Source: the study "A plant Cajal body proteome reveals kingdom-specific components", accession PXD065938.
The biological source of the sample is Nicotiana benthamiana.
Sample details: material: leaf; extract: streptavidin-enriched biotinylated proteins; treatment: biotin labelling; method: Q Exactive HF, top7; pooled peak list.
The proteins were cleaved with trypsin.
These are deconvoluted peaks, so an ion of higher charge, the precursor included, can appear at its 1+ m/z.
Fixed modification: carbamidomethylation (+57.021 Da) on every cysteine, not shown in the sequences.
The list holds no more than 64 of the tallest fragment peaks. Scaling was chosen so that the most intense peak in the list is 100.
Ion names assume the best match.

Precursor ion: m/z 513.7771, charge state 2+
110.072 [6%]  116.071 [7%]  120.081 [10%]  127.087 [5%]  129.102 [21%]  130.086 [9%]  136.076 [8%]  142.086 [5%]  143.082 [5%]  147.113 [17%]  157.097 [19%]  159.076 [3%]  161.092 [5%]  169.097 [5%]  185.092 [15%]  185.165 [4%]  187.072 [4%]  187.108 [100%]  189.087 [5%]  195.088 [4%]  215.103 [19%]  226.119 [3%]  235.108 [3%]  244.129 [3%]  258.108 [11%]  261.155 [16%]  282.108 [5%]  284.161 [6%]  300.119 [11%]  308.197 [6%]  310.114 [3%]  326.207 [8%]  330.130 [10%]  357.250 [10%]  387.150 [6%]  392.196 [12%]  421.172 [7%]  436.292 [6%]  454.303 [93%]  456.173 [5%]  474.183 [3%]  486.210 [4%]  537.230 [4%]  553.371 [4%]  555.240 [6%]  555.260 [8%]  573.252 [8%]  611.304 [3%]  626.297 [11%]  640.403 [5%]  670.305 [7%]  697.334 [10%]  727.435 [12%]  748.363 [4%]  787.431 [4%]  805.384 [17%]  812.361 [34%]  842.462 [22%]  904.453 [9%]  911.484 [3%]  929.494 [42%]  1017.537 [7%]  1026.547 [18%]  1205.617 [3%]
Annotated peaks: y1 +K (147.113); y3 +PL (357.250); y4 +P (454.303); y5 +V (553.371); y6 +S (640.403); y7 +S (727.435); y8 +D (842.462); y9 +S (929.494); b2 +PS (185.092); b3 +D (300.119); b4 +S (387.150); b5 +S (474.183); b6 +V (573.252); b7 +P (670.305); y1-H2O (129.102); y1-NH3 (130.086); y4-H2O (436.292); y9-H2O (911.484); b3-H2O (282.108); b5-H2O (456.173); b6-H2O (555.240); a2 (157.097); parent (1026.547); int SV-H2O (169.097); int SV (187.108); int SVP (284.161); int PPL (308.197)
Suggested sequence: PSDSSVPPLK
P(correct): 90%
Precursor error: +0.3 ppm | Explained intensity: 62% | Backbone bonds with an ion: 8 of 9 | Precursor neutral mass: 1025.540 Da